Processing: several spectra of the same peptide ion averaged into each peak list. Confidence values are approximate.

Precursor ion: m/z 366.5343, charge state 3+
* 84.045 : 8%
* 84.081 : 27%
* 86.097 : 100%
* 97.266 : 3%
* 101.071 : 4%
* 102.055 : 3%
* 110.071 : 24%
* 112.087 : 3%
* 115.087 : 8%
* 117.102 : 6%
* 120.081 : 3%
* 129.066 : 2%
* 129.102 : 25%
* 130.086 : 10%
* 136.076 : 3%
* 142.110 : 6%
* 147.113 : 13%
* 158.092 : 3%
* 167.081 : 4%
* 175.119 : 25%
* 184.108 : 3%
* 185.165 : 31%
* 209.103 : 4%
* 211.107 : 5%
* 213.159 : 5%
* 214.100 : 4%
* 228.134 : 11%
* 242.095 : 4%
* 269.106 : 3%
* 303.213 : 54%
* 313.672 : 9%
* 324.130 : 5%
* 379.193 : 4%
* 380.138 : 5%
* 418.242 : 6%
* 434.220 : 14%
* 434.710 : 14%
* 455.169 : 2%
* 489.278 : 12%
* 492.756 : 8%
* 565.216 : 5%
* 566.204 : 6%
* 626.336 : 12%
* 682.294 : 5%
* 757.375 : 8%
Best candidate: IVQMHAN(+0.98)KR (confidence 0.99)
PTMs: deamidation on N7; Order not shown by the fragments: none
Peak labels: Imm-Q-NH3 84.045, Imm-K-NH3 84.081, Imm-L/I 86.097, Imm-Q 101.071, Imm-H 110.071, Imm-R-NH3 112.087, y1-NH3+ 158.092, y1+ 175.119, a2+ 185.165, int. HA 209.103, b2+ 213.159, int. VQ 228.134, int. MH 269.106, y2+ 303.213, y5++ 313.672, int. HAN(+0.98) 324.130, y6++ 379.193, y3+ 418.242, y7-NH3++ 434.710, int. MHAN(+0.98) 455.169, y4+ 489.278, y8++ 492.756, y5+ 626.336, y6+ 757.375

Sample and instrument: Derived from Escherichia coli. Frag. method: HCD.